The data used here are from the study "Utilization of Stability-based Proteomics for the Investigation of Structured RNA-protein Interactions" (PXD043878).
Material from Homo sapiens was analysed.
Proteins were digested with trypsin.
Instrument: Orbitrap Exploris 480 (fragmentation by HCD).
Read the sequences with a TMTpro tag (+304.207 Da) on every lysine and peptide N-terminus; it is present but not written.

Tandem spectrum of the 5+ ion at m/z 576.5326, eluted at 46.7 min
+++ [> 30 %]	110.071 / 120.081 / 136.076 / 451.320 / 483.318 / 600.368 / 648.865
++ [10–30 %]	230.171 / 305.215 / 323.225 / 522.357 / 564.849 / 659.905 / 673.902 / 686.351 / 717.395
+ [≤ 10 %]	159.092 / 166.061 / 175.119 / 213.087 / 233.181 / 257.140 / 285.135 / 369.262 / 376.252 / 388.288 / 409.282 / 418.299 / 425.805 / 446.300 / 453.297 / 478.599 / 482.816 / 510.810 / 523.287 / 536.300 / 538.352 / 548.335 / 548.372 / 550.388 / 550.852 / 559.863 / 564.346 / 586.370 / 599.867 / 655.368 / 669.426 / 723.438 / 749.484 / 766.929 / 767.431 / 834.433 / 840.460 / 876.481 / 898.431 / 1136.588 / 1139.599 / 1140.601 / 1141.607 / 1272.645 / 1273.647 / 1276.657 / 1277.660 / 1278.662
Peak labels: [(451.320, "y1+"), (550.388, "y2+"), (749.484, "y5+"), (453.297, "y6++"), (510.810, "y7++"), (648.865, "y9++"), (717.395, "y10++"), (478.599, "y10+++"), (766.929, "y11++"), (840.460, "y12++"), (418.299, "b1+"), (425.805, "b2++"), (483.318, "b3++"), (564.849, "b4++"), (600.368, "b5++"), (673.902, "b6++"), (723.438, "b7++"), (257.140, "HF-CO internal"), (285.135, "HF internal"), (548.335, "KD internal"), (110.071, "Imm-H"), (120.081, "Imm-F"), (136.076, "Imm-Y"), (305.215, "tag ion"), (767.431, "y11++ iso1")]
Call: LKDYAFVHFEDRGAAVK
Confidence: 99%
PTMs: only the fixed ones | Chemical formula: C115[13C]21H211N27[15N]6O34 | Calculated monoisotopic mass: 2877.6323 Da | Error: -2.0 ppm | Bond coverage: 13 of 16 | Observed mass: 2877.627 Da